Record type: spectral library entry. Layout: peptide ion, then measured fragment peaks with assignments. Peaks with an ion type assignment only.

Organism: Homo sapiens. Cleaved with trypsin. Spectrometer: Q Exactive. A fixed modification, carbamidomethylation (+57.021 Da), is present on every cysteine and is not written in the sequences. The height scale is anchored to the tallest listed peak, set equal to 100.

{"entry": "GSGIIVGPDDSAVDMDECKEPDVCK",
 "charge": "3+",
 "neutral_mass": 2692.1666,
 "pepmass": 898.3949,
 "data": {"270.1087": [1, "int GPD"], "287.1718": [9, "a4"], "297.1558": [1, "b4-H2O"], "307.1439": [5, "y2"], "315.1668": [8, "b4"], "328.1140": [2, "int PDD"], "385.1359": [4, "int GPDD"], "400.2568": [7, "a5"], "406.2132": [5, "y3"], "410.2417": [2, "b5-H2O"], "428.2544": [5, "b5"], "486.1841": [3, "int PDDSA"], "499.3258": [2, "a6"], "527.3202": [2, "b6"], "618.2930": [35, "y5"], "729.3196": [8, "y6-H2O"], "747.3346": [8, "y6"], "875.4335": [7, "y7"], "891.8741": [10, "y15++"], "949.3863": [12, "y16++"], "1035.4583": [11, "y8"], "1055.4248": [28, "y18++"], "1074.9355": [14, "y19-H2O++"], "1083.9380": [85, "y19++"], "1133.4655": [23, "y20++"], "1164.4998": [19, "y9"], "1279.5280": [21, "y10"], "1410.5690": [35, "y11"], "1525.6033": [100, "y12"], "1624.6594": [35, "y13"]}}
Confidence in the match: secure, 99%

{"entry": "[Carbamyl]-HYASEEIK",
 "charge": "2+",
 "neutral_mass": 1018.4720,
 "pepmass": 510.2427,
 "data": {"129.1024": [5, "y1-H2O"], "130.0865": [5, "y1-NH3"], "136.0758": [2, "immonium Y"], "147.1129": [9, "y1"], "153.0772": [7, "a1"], "181.0722": [8, "b1"], "217.0822": [2, "int SE"], "242.1860": [1, "y2-H2O"], "259.0933": [1, "int EE"], "260.1970": [16, "y2"], "288.1192": [1, "int ASE"], "344.1359": [7, "b2"], "346.1250": [10, "int SEE"], "371.2296": [5, "y3-H2O"], "389.2393": [4, "y3"], "415.1711": [3, "b3"], "417.1632": [9, "int ASEE"], "459.2069": [2, "int SEEI"], "501.7325": [16, "precursor-NH3++"], "518.2833": [3, "y4"], "605.3149": [34, "y5"], "676.3523": [56, "y6"], "839.4142": [100, "y7"]}}
Confidence in the match: probable, 85%

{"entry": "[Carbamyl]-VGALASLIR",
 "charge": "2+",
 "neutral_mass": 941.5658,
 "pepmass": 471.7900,
 "data": {"143.0818": [2, "b1"], "175.1191": [2, "y1"], "200.1034": [8, "b2"], "242.1501": [4, "int GAL"], "256.1660": [1, "int ALA"], "271.1408": [8, "b3"], "288.2042": [1, "y2"], "488.3212": [15, "y4"], "559.3578": [44, "y5"], "672.4417": [48, "y6"], "800.5013": [100, "y8"]}}
Confidence in the match: probable, 85%

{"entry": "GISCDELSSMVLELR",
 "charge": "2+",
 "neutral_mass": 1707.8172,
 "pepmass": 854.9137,
 "data": {"175.1192": [1, "y1"], "248.0708": [1, "int SC"], "288.2034": [4, "y2"], "363.0973": [3, "int SCD"], "405.1053": [2, "int CDE"], "417.2479": [3, "y3"], "492.1414": [2, "int SCDE"], "530.3298": [7, "y4"], "629.3953": [6, "y5"], "760.4391": [9, "y6"], "847.4709": [24, "y7"], "934.5043": [100, "y8"], "1047.5892": [55, "y9"], "1176.6307": [36, "y10"], "1291.6594": [65, "y11"], "1538.7172": [26, "y13"]}}
Confidence in the match: secure, 99%